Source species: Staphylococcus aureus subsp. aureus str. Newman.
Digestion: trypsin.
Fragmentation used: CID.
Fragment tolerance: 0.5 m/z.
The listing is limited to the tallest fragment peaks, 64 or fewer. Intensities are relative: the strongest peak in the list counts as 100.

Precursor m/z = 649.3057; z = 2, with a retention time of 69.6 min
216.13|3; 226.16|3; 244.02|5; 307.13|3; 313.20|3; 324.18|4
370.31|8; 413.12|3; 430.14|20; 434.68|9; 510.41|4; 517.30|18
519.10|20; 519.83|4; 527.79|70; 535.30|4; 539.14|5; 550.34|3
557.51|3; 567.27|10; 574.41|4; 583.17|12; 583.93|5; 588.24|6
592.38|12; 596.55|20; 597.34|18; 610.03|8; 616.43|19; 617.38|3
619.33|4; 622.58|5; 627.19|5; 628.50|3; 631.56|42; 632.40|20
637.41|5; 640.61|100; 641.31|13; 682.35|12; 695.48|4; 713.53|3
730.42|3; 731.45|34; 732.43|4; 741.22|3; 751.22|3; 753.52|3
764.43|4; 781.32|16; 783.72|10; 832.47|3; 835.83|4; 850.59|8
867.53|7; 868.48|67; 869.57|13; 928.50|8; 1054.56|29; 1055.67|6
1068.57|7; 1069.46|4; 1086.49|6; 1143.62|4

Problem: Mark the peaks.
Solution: 313.20 y3 | 370.31 y4 | 517.30 y5 | 616.43 y6 | 731.45 y7 | 868.48 y8 | 434.68 y8^2 | 1054.56 y9 | 527.79 y9^2 | 592.38 y10^2 | 244.02 b2 | 430.14 b3 | 567.27 b4 | 682.35 b5 | 781.32 b6 | 928.50 b7 | 1086.49 b9 | 1143.62 b10 | 226.16 b2-H2O | 413.12 b3-NH3 | 550.34 b4-NH3 | 764.43 b6-NH3 | 1068.57 b9-H2O | 216.13 a2 | 640.61 precursor-H2O^2 | 617.38 y6 isotope | 732.43 y7 isotope | 869.57 y8 isotope | 1055.67 y9 isotope

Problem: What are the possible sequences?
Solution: NEWHDVFGTGK(+8) [firm]

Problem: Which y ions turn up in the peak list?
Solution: y3, y4, y5, y6, y7, y8, y9 and y10.

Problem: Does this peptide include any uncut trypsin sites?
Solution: No missed sites.